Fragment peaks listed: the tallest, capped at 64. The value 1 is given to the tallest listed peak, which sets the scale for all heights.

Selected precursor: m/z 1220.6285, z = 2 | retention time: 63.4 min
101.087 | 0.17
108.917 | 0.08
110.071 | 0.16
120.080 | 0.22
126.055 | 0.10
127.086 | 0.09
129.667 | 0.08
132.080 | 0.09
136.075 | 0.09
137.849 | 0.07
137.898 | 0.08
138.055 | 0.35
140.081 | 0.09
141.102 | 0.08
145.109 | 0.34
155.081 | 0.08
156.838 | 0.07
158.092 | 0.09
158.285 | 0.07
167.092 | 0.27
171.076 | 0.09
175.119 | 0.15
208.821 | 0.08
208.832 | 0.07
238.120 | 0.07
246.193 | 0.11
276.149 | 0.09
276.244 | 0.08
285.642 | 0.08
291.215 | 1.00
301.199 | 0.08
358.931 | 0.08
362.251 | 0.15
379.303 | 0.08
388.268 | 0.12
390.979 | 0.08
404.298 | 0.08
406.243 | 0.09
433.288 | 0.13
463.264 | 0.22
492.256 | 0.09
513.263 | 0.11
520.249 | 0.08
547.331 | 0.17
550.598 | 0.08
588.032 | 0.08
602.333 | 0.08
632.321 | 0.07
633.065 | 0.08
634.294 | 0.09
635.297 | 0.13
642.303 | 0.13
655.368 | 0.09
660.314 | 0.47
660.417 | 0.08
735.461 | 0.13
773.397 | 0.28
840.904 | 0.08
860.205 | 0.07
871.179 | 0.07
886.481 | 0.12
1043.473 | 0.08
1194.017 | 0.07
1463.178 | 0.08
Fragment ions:
m/z 145.109: whole tag
m/z 276.149: b(1)
m/z 291.215: y(1)
m/z 406.243: y(2)
m/z 463.264: y(3)
m/z 513.263: b(4)-H2O
m/z 632.321: a(5)
m/z 642.303: b(5)-H2O
m/z 660.314: b(5)
m/z 735.461: y(4)
m/z 773.397: b(6)
m/z 886.481: b(7)
Possible peptides: {"[iTRAQ4plex]-MGPTELLIEM[Oxidation]EDWK[iTRAQ4plex]GDK[iTRAQ4plex]": "98%"}
PTMs: an iTRAQ 4-plex tag on the N-terminus, oxidation on M10, an iTRAQ 4-plex tag on K14 and an iTRAQ 4-plex tag on K17 | Monoisotopic mass: 2439.2391 Da | Error: +1.4 ppm | Bond coverage: 8 of 16 | Protein match: Fibrinogen beta chain (FGB, P02675) | Order not fixed by the main ion series: G2-E5, I8-W13

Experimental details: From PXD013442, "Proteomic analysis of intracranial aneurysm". The specimen is from Homo sapiens. Experimental condition: material: brain vessel tissue; groups in itraq mix: control and three intracranial aneurysm subgroups (pooled). Digest: trypsin. Instrument: LTQ Orbitrap, HCD.